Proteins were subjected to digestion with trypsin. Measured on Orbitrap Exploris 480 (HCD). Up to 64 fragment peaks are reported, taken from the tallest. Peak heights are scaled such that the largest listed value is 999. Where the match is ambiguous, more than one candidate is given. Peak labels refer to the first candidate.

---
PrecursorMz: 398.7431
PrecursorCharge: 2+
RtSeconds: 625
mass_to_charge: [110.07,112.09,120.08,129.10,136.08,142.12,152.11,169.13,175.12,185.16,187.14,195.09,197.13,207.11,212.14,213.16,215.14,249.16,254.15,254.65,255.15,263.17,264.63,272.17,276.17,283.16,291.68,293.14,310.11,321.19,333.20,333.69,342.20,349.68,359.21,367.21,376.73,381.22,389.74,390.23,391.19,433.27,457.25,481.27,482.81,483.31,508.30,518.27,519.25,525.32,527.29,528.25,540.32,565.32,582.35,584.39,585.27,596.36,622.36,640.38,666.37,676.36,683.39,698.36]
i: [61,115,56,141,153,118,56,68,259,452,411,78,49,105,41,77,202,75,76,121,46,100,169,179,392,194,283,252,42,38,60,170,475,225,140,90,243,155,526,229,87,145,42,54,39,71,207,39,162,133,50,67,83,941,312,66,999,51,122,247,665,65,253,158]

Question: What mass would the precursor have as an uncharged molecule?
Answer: Mass (neutral) 795.472 Da, computed as (m/z − 1.00728) × 2.

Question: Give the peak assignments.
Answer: 112.09 immonium R-NH3 | 175.12 y1 | 187.14 a2 | 197.13 b2-H2O | 215.14 b2 | 254.15 b3-H2O | 254.65 y4-NH3^2+ | 255.15 y2-NH3 | 263.17 y4^2+ | 272.17 y2 | 283.16 y5-NH3^2+ | 291.68 y5^2+ | 333.20 y6-H2O^2+ | 333.69 y6-NH3^2+ | 342.20 y6^2+ | 389.74 precursor-H2O^2+ | 390.23 precursor-NH3^2+ | 508.30 y4-NH3 | 565.32 y5-NH3 | 582.35 y5 | 666.37 y6-NH3 | 683.39 y6

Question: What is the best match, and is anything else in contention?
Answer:
1. LTGPRPR | 98%

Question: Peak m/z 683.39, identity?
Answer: The identity of the m/z 683.39 peak is y6: the last 6 residues (TGPRPR), charge 1+.